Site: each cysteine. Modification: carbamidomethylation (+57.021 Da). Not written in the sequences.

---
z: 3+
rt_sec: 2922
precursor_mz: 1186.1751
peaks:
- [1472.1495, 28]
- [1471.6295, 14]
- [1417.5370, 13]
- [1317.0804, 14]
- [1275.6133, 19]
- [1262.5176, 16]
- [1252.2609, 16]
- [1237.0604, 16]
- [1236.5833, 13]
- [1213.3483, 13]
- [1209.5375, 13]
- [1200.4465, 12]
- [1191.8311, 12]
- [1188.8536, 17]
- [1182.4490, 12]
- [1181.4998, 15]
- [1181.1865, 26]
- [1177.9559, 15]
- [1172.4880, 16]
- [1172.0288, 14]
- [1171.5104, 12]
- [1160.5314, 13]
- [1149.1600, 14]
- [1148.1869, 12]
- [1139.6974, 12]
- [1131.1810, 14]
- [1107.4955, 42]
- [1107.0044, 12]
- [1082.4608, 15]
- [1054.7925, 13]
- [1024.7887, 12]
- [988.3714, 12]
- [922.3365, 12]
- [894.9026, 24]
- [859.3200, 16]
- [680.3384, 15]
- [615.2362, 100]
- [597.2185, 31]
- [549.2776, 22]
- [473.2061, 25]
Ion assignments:
615.2362: b7
597.2185: b7-H2O
473.2061: internal PM(+15.99)EV
894.9026: y18++
549.2776: y11++
859.3200: b9
1149.1600: y34+++
1471.6295: y28++
1107.0044: y22++
1171.5104: y23++
988.3714: b10
Top candidate: (-17.03)-QGSGSSQPM(+15.99)EVQEGYGFGSGDDPYSSAEPHVSGVK
Probability: 60%

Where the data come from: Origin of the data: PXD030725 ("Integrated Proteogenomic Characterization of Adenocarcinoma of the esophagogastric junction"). Derived from Homo sapiens. Sample details: material: esophagogastric junction tissue. The peptides result from digestion with trypsin. Instrument | autoflex.